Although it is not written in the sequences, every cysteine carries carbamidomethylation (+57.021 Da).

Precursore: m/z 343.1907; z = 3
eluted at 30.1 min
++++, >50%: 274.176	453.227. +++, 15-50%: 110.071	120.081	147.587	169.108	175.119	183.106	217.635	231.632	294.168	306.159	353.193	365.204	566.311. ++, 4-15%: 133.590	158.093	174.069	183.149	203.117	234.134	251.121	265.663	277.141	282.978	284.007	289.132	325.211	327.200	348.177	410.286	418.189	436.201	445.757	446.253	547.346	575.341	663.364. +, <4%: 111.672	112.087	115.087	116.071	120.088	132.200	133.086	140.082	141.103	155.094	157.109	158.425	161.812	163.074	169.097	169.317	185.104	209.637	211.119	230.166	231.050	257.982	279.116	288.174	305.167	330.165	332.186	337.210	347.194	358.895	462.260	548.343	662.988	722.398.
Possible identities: {"HRAPIFMR": "99%"}
Mods: none
Molecular formula: C46H74N16O9S
Theoretical neutral mass: 1026.5545 Da
Mass error: -4.1 ppm
Precursor neutral mass: 1026.550 Da
Explained peaks: y1 (175.119), y2 (306.159), y3 (453.227), y4 (566.311), y5 (663.364), y5++ (332.186), y7++ (445.757), b2 (294.168), b2++ (147.587), b3 (365.204), b3++ (183.106), b4 (462.260), b4++ (231.632), b5 (575.341), b5++ (288.174), y1-H2O (157.109), y1-NH3 (158.093), y2-NH3 (289.132), y3-NH3 (436.201), b2-NH3 (277.141), b3-H2O (347.194), b3-NH3 (348.177), b6-NH3++ (353.193), a3 (337.210), a5 (547.346), int(AP-CO) (141.103), int(AP) (169.097), int(FM-CO) (251.121), int(FM) (279.116), Imm-H (110.071), Imm-R-NH3 (112.087), Imm-F (120.081)

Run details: Sampled organism(s): Homo sapiens. The spectra were recorded with HCD fragmentation.